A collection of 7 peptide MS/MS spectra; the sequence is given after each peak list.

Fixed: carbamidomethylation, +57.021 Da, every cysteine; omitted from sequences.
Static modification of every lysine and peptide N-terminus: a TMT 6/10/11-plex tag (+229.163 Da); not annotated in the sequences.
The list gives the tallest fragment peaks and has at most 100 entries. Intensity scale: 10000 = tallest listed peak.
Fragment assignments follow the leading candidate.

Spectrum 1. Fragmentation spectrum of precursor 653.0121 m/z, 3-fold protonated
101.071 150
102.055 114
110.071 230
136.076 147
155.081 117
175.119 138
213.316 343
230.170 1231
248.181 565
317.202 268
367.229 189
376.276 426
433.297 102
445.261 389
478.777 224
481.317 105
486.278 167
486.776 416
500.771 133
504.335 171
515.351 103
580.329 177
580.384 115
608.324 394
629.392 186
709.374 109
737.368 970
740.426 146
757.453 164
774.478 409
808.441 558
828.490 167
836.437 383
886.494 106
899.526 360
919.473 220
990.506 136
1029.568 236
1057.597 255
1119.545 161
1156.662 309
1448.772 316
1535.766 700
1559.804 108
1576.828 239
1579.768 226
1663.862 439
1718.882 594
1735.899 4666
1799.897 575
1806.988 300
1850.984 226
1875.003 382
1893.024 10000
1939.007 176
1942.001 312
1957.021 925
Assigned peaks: imm. Q 101.071 | imm. E 102.055 | imm. Y 136.076 | cleaved tag 230.170 | b1 317.202 | y1 376.276 | b2 445.261 | y6-18^2 478.777 | y2-17 515.351 | a3 580.329 | b3 608.324 | y3-17 629.392 | a4 709.374 | b4 737.368 | y4-17 757.453 | y4 774.478 | a5 808.441 | b5 836.437 | y5-17 886.494 | b6-64 919.473 | b7-64 990.506 | y7-64 1057.597 | y8-64 1156.662 | y10-64 1448.772 | y11-64 1576.828 | parent 1957.021
Best match: SQYEVM[+15.9949]AEQNRK [probable]
Elemental formula: C77[13C]8H139N21[15N]2O27S
Order not shown by the fragments: M6-E8, Q9-R11

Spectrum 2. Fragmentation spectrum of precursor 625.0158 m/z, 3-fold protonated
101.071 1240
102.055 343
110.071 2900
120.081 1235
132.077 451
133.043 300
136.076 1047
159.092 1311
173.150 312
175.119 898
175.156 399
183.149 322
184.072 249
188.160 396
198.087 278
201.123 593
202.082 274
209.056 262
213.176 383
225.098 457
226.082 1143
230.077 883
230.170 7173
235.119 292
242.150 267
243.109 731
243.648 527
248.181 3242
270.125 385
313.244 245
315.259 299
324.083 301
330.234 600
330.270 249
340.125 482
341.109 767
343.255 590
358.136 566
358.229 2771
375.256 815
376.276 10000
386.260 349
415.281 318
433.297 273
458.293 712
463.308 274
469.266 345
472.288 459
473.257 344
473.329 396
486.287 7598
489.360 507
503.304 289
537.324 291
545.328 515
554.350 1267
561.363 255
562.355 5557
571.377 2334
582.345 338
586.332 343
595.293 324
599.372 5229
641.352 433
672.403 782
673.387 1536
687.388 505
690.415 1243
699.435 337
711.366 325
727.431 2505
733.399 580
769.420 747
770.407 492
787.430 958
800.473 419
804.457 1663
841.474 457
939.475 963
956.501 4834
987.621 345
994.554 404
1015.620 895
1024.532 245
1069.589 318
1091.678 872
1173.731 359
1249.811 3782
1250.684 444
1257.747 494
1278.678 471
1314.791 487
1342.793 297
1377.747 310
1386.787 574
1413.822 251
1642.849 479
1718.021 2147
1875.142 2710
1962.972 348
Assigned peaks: imm. Q 101.071 | imm. W 159.092 | internal ND-28 202.082 | internal ND 230.077 | cleaved tag 230.170 | internal QI 242.150 | internal QN 243.109 | a1 330.234 | internal QND 358.136 | b1 358.229 | y1 376.276 | a2 458.293 | b2-17 469.266 | b2 486.287 | y2-17 545.328 | y2 562.355 | a3 571.377 | b3-17 582.345 | b3 599.372 | y3-18 672.403 | y3-17 673.387 | y3 690.415 | a4 699.435 | b4 727.431 | y4-17 787.430 | y4 804.457 | b5 841.474 | b6-17 939.475 | b6 956.501 | b7 1069.589
Best match: QQIQNDLNQWK [confident]
Elemental formula: C77[13C]8H135N21[15N]2O24
Order not shown by the fragments: none

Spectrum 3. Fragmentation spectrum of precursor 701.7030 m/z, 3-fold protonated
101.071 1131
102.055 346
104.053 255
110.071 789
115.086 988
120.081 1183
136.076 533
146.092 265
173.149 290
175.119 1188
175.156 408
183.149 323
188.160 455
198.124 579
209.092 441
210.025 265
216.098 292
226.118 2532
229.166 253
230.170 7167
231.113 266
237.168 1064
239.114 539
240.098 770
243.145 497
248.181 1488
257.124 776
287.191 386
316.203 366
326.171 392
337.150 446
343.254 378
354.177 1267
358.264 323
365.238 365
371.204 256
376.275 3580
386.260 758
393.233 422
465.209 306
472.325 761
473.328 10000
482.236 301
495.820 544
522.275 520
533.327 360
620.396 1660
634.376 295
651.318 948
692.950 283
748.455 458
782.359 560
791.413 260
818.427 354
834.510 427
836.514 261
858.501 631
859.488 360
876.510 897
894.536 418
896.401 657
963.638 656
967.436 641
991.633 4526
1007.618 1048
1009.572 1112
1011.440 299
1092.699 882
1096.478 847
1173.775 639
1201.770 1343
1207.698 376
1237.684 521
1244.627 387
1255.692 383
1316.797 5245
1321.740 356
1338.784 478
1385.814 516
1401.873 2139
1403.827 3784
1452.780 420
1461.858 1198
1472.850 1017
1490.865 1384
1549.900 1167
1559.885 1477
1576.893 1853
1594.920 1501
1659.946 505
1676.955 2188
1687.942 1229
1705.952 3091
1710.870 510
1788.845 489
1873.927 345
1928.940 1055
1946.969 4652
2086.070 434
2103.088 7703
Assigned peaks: imm. Q 101.071 | imm. E 102.055 | imm. M 104.053 | imm. F 120.081 | imm. Y 136.076 | y1 175.119 | cleaved tag 230.170 | a1 365.238 | b1 393.233 | b2 522.275 | b3 651.318 | b4 782.359 | y11^2 791.413 | y5 894.536 | b5 896.401 | b6 967.436 | y6 1007.618 | b7 1096.478 | y8 1207.698 | y9 1321.740 | y10 1452.780 | y12 1710.870 | parent 2103.088
Best match: YEEMNAEISQFKR [probable]
Elemental formula: C87[13C]8H149N21[15N]2O28S
Order not shown by the fragments: S9-K12

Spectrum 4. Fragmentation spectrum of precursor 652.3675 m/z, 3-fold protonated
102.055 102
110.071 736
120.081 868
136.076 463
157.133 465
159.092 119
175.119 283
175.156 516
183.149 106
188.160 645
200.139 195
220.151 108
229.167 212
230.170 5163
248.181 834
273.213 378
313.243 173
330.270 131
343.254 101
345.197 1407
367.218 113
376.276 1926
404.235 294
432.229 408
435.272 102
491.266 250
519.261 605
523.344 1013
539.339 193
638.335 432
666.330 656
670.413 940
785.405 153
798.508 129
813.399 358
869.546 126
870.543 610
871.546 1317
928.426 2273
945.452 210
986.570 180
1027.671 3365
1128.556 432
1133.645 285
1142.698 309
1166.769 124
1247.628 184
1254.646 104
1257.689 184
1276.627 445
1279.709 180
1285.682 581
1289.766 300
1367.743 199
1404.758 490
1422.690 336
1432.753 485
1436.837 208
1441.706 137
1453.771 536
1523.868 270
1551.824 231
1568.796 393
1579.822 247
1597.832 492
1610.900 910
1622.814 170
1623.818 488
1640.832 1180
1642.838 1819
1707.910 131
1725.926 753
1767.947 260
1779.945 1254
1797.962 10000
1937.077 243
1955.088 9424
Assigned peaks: imm. F 120.081 | cleaved tag 230.170 | b1 345.197 | y1 376.276 | a2 404.235 | b2 432.229 | a3 491.266 | b3 519.261 | y2 523.344 | a4 638.335 | b4 666.330 | y3 670.413 | a5 785.405 | b5 813.399 | b6 928.426 | y4 1027.671 | y5 1142.698 | a7 1257.689 | b7 1285.682 | y6 1289.766 | a8 1404.758 | b8 1432.753 | y7 1436.837 | y8 1523.868 | a9 1551.824 | b9 1579.822 | y9 1610.900 | parent 1955.088
Best match: DSSFFDKFFK [confident]
Elemental formula: C86[13C]12H142N15[15N]3O23
Order not shown by the fragments: none

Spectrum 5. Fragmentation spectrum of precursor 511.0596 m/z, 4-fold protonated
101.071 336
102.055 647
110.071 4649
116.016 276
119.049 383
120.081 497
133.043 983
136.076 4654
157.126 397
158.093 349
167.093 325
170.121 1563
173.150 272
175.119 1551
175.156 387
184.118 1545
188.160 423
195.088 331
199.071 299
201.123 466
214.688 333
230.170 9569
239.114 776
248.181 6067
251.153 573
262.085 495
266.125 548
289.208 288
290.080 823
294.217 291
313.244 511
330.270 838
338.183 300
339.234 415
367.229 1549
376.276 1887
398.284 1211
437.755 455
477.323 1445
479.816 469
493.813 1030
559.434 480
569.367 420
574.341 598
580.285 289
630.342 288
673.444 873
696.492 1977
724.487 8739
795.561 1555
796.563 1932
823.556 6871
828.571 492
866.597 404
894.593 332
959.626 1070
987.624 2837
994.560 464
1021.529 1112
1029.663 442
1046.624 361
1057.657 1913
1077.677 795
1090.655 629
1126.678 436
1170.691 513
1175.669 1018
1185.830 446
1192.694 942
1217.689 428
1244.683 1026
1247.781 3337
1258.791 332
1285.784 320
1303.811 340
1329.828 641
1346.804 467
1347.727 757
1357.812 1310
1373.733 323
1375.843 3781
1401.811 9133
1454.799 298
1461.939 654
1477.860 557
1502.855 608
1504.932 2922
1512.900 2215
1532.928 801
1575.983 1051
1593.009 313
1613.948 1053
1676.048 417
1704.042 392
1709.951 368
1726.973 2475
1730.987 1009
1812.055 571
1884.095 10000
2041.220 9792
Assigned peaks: imm. Q 101.071 | imm. E 102.055 | imm. F 120.081 | imm. Y 136.076 | y1-17 158.093 | y1 175.119 | cleaved tag 230.170 | b1^2 294.217 | y2 338.183 | a1 559.434 | y4 580.285 | b3 828.571 | b4 1185.830 | y9 1454.799 | b6 1461.939 | b7 1575.983 | a8 1676.048 | b8 1704.042 | parent 2041.220
Best match: KIQKFENQYR [probable]
Elemental formula: C85[13C]12H156N21[15N]3O23
Order not shown by the fragments: I2-Q3, F5-E6

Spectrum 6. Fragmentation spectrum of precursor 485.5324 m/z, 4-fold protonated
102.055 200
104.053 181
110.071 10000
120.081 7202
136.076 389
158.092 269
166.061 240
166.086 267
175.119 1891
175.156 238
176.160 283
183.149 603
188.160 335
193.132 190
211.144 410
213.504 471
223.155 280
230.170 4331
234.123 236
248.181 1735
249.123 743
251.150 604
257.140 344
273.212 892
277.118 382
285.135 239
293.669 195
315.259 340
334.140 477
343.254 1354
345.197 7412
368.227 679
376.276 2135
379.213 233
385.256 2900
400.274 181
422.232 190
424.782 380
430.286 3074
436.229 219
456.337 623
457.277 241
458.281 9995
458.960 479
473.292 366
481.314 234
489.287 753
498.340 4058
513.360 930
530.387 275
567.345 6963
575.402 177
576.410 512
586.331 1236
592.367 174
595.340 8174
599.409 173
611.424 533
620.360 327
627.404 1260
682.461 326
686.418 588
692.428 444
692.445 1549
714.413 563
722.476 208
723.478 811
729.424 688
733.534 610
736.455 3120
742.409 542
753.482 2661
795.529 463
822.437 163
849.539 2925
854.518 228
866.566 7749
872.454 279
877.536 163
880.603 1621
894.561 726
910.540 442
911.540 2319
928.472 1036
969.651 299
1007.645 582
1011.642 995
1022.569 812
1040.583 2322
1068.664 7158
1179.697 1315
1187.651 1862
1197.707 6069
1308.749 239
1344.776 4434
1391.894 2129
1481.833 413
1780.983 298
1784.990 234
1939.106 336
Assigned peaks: imm. E 102.055 | imm. M 104.053 | imm. H 110.071 | imm. F 120.081 | internal LH-28 223.155 | cleaved tag 230.170 | internal FE-28 249.123 | internal LH 251.150 | internal HF-28 257.140 | internal FE 277.118 | internal HF 285.135 | internal FEG 334.140 | b1 345.197 | y1 376.276 | a2 430.286 | b5^2 436.229 | b2 458.281 | a3 567.345 | b3 595.340 | a4 714.413 | y2 733.534 | b4 742.409 | y3 880.603 | b6 928.472 | y4 1011.642 | y5 1068.664 | y6-18 1179.697 | y6 1197.707 | y7 1344.776 | y8 1481.833 | parent 1939.106
Best match: DLHFEGMFKK [confident]
Elemental formula: C82[13C]12H146N17[15N]3O21S
Order not shown by the fragments: none

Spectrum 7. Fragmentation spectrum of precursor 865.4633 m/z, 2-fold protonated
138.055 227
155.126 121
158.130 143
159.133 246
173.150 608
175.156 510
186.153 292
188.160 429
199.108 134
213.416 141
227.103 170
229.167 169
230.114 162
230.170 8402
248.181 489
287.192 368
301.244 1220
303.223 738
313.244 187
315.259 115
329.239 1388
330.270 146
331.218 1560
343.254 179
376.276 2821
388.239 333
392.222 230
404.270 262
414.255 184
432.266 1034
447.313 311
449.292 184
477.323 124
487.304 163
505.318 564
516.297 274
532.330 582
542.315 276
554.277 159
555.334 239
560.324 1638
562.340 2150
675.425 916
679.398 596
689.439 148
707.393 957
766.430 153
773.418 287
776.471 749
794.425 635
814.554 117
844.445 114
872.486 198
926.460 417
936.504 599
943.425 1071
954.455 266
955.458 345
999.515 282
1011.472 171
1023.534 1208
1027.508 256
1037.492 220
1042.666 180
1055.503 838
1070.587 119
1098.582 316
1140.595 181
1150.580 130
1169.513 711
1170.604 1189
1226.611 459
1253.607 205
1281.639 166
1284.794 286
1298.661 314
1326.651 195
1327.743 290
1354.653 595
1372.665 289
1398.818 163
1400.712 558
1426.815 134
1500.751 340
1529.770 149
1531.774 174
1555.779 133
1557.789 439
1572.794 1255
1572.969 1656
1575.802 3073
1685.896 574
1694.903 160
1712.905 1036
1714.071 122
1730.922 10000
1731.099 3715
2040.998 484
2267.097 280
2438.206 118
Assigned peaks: cleaved tag 230.170 | a1 303.223 | b1 331.218 | y1 376.276 | a2 404.270 | b2-18 414.255 | b2 432.266 | y2-18 487.304 | y2 505.318 | a3 532.330 | b3-18 542.315 | b3 560.324 | y3 562.340 | y4 675.425 | a4 679.398 | b4 707.393 | a5 766.430 | y5 776.471 | b5 794.425 | a6 926.460 | y6 936.504 | b6 954.455 | y7 1023.534 | a7 1027.508 | b7-18 1037.492 | b7 1055.503 | b8-18 1150.580 | y8 1170.604 | y9-17 1281.639 | y9 1298.661 | a10 1326.651 | b10 1354.653
Best match: TTQFSCTLGEK [confident]
Elemental formula: C69[13C]8H126N16[15N]2O24S
Order not shown by the fragments: none

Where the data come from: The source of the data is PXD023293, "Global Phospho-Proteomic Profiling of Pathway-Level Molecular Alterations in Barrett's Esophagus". The sample analysed here came from Homo sapiens. enzyme=trypsin. For these measurements the instrument was Q Exactive HF-X. These are deconvoluted peaks, so an ion of higher charge, the precursor included, can appear at its 1+ m/z.